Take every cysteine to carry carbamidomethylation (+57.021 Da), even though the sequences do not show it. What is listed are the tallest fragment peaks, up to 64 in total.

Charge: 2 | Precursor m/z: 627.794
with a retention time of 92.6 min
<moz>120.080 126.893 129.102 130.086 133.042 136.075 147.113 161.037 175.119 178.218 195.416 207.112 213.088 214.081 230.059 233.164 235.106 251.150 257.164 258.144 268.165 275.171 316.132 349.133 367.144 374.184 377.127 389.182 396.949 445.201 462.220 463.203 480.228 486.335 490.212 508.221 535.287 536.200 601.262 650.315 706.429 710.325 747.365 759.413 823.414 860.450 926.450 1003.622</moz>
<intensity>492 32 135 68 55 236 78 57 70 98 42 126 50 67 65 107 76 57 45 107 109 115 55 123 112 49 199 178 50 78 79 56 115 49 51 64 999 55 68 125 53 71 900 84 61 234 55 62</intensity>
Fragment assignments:
m/z 147.113: y1 +K
m/z 275.171: y2 +Q
m/z 535.287: y4 +PY
m/z 650.315: y5 +D
m/z 747.365: y6 +P
m/z 374.184: y6++
m/z 860.450: y7 +L
m/z 508.221: b4
m/z 129.102: y1-H2O
m/z 130.086: y1-NH3
m/z 258.144: y2-NH3
m/z 230.059: b2-H2O
m/z 377.127: b3-H2O
m/z 490.212: b4-H2O
m/z 133.042: a1
m/z 367.144: a3
m/z 480.228: a4
m/z 207.112: internal-SF-CO
m/z 213.088: internal-PD
m/z 235.106: internal-SF
m/z 389.182: internal-PYQ
m/z 601.262: internal-PDPYQ
m/z 120.080: F immonium
m/z 136.075: Y immonium
Assignment: CSFLPDPYQK
Est. probability: 0.99
Close rivals: none close
PTMs: only the fixed ones; Elemental formula: C57H83N13O17S; Calculated monoisotopic mass: 1253.5751 Da; Precursor neutral mass: 1253.573 Da; Residues the ladder does not order: C1-F3, P7-Y8

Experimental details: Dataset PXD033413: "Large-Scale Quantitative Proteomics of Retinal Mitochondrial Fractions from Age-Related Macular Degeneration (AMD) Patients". The specimen is from Homo sapiens. The sample: material: retinal pigment epithelium, organelle-enriched fraction; clinical group: no AMD (Minnesota Grading System stage 1). Peptides were generated by digestion with trypsin. Source instrument: Orbitrap Fusion Lumos.